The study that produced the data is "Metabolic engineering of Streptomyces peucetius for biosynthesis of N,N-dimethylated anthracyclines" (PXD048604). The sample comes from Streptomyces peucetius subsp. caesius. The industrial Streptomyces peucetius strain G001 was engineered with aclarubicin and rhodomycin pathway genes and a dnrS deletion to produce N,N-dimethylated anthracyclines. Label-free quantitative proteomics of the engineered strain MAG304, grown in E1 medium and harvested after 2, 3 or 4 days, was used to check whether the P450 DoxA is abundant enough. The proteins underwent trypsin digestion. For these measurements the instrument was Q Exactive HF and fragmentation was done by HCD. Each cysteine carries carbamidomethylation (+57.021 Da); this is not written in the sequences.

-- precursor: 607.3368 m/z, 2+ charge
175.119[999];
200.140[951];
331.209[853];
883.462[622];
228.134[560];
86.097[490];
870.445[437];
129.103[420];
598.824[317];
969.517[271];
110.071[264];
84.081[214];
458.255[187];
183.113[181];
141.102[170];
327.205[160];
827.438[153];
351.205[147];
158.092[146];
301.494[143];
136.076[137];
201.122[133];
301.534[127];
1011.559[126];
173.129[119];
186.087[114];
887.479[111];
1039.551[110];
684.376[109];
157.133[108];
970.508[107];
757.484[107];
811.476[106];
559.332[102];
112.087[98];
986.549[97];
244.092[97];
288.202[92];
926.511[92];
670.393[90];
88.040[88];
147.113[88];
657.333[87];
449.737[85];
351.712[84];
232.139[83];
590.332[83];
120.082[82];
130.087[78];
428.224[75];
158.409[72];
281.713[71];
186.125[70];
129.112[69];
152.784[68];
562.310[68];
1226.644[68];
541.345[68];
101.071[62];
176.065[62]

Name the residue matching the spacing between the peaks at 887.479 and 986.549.
The spacing comes out at 99.070. That corresponds to valine (V), residue mass 99.068.

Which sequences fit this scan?
NLVGEVRDGVR [high]

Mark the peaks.
86.097 [imm(L/I)], 88.040 [imm(D)], 112.087 [imm(R-17)], 158.092 [y1-17], 175.119 [y1], 200.140 [a2], 228.134 [b2], 327.205 [b3], 331.209 [y3], 351.205 [y6^2], 428.224 [y4-18], 598.824 [precursor-17^2], 684.376 [y6-17], 870.445 [y8-17], 883.462 [b8], 887.479 [y8], 969.517 [y9-17], 986.549 [y9], 1011.559 [a10], 1039.551 [b10]

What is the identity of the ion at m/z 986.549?
Ion: y9. m/z: 986.549. Corresponds to the last 9 residues (VGEVRDGVR), charge 1+.